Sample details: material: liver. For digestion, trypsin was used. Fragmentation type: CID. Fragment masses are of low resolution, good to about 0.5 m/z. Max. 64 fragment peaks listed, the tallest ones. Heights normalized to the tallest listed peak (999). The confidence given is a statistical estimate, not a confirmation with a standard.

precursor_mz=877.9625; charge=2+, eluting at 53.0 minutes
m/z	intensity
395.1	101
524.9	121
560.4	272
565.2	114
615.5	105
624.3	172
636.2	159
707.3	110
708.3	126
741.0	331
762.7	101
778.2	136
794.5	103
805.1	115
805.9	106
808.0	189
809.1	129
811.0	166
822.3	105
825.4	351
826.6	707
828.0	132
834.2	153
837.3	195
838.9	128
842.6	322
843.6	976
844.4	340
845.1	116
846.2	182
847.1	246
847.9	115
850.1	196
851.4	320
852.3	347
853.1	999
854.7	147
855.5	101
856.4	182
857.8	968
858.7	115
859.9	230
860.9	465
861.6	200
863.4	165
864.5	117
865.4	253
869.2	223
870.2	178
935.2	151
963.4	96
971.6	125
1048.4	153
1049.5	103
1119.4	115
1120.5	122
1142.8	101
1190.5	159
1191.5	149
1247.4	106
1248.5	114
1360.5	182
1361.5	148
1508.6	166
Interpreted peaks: no ion series assigned
Potential peptides: unknown